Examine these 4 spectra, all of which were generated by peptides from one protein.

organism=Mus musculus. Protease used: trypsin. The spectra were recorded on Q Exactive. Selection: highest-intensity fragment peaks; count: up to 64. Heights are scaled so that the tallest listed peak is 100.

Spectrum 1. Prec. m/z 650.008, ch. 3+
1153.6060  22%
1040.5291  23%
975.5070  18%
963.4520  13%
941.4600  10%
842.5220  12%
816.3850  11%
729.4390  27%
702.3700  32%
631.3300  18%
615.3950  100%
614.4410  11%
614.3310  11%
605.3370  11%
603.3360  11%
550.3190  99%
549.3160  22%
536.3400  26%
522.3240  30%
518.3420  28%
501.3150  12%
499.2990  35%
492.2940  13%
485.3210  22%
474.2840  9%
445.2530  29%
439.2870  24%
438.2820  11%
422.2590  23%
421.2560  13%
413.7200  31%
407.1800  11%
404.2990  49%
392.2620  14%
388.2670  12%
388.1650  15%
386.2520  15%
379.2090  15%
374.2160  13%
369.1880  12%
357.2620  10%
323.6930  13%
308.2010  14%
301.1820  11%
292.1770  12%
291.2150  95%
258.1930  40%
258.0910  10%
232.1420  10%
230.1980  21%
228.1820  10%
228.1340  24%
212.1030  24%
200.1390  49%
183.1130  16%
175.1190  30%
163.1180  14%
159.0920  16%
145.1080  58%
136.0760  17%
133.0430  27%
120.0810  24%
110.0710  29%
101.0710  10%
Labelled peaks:
| m/z | ion |
|---|---|
| 615.3950 | y4 |
| 291.2150 | y1 |
| 145.1080 | whole tag |
| 200.1390 | a2 |
| 404.2990 | y2 |
| 518.3420 | y3 |
| 729.4390 | y5 |
| 133.0430 | Imm-C(cam) |
| 228.1340 | b2 |
| 388.1650 | b3 |
| 308.2010 | y4²⁺ |
| 842.5220 | y6 |
| 501.3150 | y3-NH3 |
Interpretation: NLC[+57.0215]SVSC[+57.0215]TALLNPNLK[+144.1021]
Probability correct: 99%

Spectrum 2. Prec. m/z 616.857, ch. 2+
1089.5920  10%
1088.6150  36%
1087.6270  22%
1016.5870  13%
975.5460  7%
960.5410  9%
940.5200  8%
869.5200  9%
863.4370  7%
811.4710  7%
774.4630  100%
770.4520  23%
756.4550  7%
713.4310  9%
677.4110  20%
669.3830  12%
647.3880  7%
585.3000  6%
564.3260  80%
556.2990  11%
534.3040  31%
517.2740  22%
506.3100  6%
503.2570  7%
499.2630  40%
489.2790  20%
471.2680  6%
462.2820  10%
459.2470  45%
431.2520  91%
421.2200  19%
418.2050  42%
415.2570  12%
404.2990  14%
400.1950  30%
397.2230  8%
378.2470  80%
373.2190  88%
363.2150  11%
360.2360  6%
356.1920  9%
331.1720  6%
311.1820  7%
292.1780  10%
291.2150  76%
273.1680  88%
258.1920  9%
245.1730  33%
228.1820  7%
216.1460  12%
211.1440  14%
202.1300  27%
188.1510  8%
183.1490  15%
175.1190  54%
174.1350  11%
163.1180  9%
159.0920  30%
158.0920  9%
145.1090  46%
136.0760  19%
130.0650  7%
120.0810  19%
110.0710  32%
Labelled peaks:
| m/z | ion |
|---|---|
| 774.4630 | y5 |
| 431.2520 | a3 |
| 273.1680 | b2 |
| 564.3260 | y3 |
| 378.2470 | y2 |
| 291.2150 | y1 |
| 145.1090 | whole tag |
| 459.2470 | b3 |
| 245.1730 | a2 |
| 159.0920 | Imm-W |
| 202.1300 | b1 |
| 677.4110 | y4 |
| 183.1490 | int(PI-CO) |
| 211.1440 | int(PI) |
| 669.3830 | b5 |
| 174.1350 | a1 |
| 556.2990 | b4 |
| 960.5410 | y6 |
| 397.2230 | int(WPI) |
| 756.4550 | y5-H2O |
| 360.2360 | y2-H2O |
Interpretation: [+144.1021]-GAWPIWSK[+144.1021]
Probability correct: 99%

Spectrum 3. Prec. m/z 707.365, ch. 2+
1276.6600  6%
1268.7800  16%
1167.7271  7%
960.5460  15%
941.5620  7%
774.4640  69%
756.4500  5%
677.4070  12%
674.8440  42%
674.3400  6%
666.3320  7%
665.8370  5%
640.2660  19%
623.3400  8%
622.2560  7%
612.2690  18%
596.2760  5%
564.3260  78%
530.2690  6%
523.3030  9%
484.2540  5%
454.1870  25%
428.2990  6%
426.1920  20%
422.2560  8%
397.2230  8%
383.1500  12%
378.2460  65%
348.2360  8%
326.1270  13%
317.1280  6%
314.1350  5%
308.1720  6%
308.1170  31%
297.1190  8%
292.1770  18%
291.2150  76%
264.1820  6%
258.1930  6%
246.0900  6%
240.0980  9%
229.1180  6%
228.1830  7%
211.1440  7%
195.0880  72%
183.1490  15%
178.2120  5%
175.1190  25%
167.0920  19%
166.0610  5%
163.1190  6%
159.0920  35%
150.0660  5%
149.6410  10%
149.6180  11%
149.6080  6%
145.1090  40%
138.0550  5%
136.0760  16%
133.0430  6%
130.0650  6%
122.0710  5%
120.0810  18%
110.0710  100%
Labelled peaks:
| m/z | ion |
|---|---|
| 110.0710 | Imm-H |
| 564.3260 | y3 |
| 291.2150 | y1 |
| 195.0880 | b2 |
| 774.4640 | y5 |
| 378.2460 | y2 |
| 145.1090 | whole tag |
| 159.0920 | Imm-W |
| 308.1170 | b3-H2O |
| 454.1870 | b5 |
| 426.1920 | a5 |
| 640.2660 | b6 |
| 167.0920 | a2 |
| 612.2690 | a6 |
| 183.1490 | int(PI-CO) |
| 960.5460 | y6 |
| 326.1270 | b3 |
| 383.1500 | b4 |
| 677.4070 | y4 |
| 397.2230 | int(WPI) |
| 211.1440 | int(PI) |
| 622.2560 | b6-H2O |
| 317.1280 | int(GMGA) |
| 246.0900 | int(GMG) |
| 1276.6600 | y10 |
| 756.4500 | y5-H2O |
| 484.2540 | int(PIWS) |
Interpretation: HGMGAWPIWSK[+144.1021]
Probability correct: 99%

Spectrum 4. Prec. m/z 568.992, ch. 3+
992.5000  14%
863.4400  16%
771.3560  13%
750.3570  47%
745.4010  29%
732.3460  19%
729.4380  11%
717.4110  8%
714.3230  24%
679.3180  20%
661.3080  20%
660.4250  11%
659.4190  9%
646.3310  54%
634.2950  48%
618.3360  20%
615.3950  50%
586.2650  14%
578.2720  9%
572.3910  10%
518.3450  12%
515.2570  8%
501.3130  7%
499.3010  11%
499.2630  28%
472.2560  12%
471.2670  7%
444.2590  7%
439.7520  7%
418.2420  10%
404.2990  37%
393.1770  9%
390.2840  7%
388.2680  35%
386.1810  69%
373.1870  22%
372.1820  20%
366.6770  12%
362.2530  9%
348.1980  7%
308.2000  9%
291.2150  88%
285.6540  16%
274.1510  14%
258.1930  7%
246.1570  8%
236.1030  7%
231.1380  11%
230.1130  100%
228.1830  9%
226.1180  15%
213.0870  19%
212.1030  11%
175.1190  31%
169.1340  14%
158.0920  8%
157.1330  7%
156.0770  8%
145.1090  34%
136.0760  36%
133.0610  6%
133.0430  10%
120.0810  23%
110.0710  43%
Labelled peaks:
| m/z | ion |
|---|---|
| 291.2150 | y1 |
| 615.3950 | y4 |
| 750.3570 | b6 |
| 404.2990 | y2 |
| 145.1090 | whole tag |
| 661.3080 | b5-H2O |
| 679.3180 | b5 |
| 732.3460 | b6-H2O |
| 863.4400 | b7 |
| 518.3450 | y3 |
| 729.4380 | y5 |
| 133.0430 | Imm-C(cam) |
| 418.2420 | b3 |
| 578.2720 | b4 |
| 308.2000 | y4²⁺ |
| 501.3130 | y3-NH3 |
Interpretation: [+144.1021]-SVSC[+57.0215]TALLNPNLK[+144.1021]
Probability correct: 99%

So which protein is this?
Lysozyme-like protein 4 (Lyzl4, Q9D925).

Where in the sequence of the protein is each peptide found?
NLCSVSCTALLNPNLK (89-104), SVSCTALLNPNLK (92-104), HGMGAWPIWSK (118-128), GAWPIWSK (121-128).

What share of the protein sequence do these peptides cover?
Covered residues: 27/145 (19%).